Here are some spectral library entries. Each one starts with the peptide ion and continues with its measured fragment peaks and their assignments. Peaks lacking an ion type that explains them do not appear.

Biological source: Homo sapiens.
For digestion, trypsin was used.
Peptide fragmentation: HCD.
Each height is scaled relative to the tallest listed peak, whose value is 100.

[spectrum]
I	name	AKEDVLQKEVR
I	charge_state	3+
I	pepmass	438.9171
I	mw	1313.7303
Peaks
175.119 <100> [y1]
200.139 <30> [b2]
274.187 <55> [y2]
403.229 <42> [y3]
415.238 <29> [y10^3]
531.324 <76> [y4]
549.302 <30> [y9-18^2]
558.305 <72> [y9^2]
659.382 <77> [y5]
772.466 <41> [y6]
871.535 <10> [y7]
P(correct): 99%

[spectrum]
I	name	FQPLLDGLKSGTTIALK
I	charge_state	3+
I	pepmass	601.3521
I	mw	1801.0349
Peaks
120.081 <100> [F immonium]
129.102 <19> [y1-18]
147.113 <11> [y1]
259.108 <7> [b2-17]
260.197 <5> [y2]
276.134 <10> [b2]
331.234 <4> [y3]
439.257 <4> [internal PLLD]
509.642 <2> [y15^3]
544.836 <2> [y11^2]
658.892 <7> [y13^2]
763.960 <26> [y15^2]
790.466 <6> [y8]
918.561 <5> [y9]
1203.694 <3> [y12]
1316.780 <2> [y13]
P(correct): 99%

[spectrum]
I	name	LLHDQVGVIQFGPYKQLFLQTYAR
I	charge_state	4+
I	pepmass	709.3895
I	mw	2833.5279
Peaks
110.071 <27> [H immonium]
120.081 <100> [F immonium]
136.076 <29> [Y immonium]
175.119 <26> [y1]
185.165 <20> [internal VI-28]
213.160 <19> [internal VI]
242.150 <17> [internal IQ]
318.144 <6> [internal GPY]
364.234 <5> [b3]
389.218 <8> [internal IQF]
409.219 <10> [y3]
431.743 <6> [b8^2]
446.240 <6> [internal IQFG]
461.250 <17> [b4-18]
510.267 <29> [y4]
607.323 <9> [b5]
638.326 <43> [y5]
751.410 <29> [y6]
763.409 <32> [b7]
792.929 <25> [y13^2]
862.478 <59> [b8]
866.465 <26> [y14^2]
898.478 <29> [y7]
921.983 <22> [y15-17^2]
958.535 <25> [b9-17]
975.565 <18> [b9]
1011.564 <20> [y8]
1103.625 <11> [b10]
1139.622 <25> [y9]
1267.717 <7> [y10]
1307.715 <3> [b12]
1527.844 <3> [y12]
P(correct): 99%